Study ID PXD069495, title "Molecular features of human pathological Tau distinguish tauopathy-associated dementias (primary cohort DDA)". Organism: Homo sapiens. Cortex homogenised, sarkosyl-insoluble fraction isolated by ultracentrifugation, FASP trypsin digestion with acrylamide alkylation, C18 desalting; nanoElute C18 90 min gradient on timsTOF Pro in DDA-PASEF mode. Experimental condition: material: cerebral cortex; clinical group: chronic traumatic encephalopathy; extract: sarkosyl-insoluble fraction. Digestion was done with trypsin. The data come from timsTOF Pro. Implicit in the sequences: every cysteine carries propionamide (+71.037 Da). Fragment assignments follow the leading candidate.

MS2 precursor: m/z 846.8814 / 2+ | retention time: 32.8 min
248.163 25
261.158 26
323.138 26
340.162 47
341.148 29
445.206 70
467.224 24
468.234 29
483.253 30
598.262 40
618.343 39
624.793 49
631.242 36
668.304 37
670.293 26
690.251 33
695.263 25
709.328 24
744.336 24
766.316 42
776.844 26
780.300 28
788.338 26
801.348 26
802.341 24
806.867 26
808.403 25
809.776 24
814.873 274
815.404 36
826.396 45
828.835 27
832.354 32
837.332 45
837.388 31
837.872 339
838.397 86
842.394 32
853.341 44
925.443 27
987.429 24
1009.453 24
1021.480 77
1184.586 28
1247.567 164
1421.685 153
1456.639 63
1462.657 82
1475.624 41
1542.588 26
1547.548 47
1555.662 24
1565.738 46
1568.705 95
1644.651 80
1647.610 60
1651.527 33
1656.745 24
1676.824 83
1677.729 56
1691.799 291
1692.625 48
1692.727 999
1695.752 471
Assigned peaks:
766.316 → y(6)
853.341 → y(7)
1555.662 → y(13)
467.224 → b(4)
598.262 → b(5)
1692.727 → prec
Likeliest peptide: HTLDMLESSQDNM(+15.99)R
Posterior probability: 0.90
Runners-up: none
Mods: oxidation on M13; Formula: C66H109N21O27S2; Calculated monoisotopic mass: 1691.7243 Da; Matched intensity: 24%; Bonds covered: 5 of 13; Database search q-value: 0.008; From protein: Inactive phospholipase C-like protein 2 (PLCL2, Q9UPR0); Residues: 255-268; Organism: Homo sapiens